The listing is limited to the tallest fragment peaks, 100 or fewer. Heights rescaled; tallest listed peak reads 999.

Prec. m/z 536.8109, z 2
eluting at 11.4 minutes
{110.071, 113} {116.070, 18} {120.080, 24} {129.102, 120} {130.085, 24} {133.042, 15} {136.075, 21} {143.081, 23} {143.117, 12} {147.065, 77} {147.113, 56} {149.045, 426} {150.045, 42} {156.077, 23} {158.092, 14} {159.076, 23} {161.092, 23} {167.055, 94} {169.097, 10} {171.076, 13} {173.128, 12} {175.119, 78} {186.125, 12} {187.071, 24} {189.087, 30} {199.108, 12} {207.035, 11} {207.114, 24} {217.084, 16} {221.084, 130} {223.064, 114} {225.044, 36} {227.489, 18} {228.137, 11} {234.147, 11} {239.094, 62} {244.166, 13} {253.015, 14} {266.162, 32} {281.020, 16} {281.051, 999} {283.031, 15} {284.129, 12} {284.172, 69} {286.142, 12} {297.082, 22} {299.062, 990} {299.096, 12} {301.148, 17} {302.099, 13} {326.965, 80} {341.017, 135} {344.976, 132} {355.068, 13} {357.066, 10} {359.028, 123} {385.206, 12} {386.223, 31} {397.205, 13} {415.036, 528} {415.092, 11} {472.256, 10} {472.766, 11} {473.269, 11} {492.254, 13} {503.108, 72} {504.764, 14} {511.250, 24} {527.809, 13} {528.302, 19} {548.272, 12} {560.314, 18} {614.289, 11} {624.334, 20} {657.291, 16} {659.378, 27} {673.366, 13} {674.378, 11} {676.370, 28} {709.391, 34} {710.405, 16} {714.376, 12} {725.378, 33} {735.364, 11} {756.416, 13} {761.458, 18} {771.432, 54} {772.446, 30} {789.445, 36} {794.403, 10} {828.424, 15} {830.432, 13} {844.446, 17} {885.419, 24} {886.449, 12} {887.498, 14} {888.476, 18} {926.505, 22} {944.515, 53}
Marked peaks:
110.07,imm(H)
129.10,y1-18
130.09,y1-17
136.08,imm(Y)
147.11,y1
169.10,b2-17
186.13,b2
199.11,b4-17^2+
266.16,y2-18
284.13,b3-17
284.17,y2
301.15,b3
386.22,b7-18^2+
397.21,b4-17
472.77,y8^2+
473.27,y8^2+ iso1
527.81,p-18^2+
528.30,p-17^2+
560.31,y4
659.38,y5
676.37,b6
761.46,a7
771.43,b7-18
789.45,b7
887.50,y7
926.51,b8
944.52,y8
Candidates, best first:
#1 KGDIVYIHK: 90%
Molecular formula: C50H81N13O13
Monoisotopic mass: 1071.6077 Da
Protein: Vinexin (SORBS3, A0A3Q1M0U3)
Location: 442-450
Species: Bos taurus
Neutral mass: 1071.607 Da
Stretches of unproven order: none

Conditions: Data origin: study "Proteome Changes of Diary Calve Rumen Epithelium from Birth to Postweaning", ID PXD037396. The sample is from Bos taurus. Recorded for this sample: strain: Holstein; material: rumen epithelium. The digestion used trypsin. Which instrument and fragmentation? Q Exactive HF and HCD.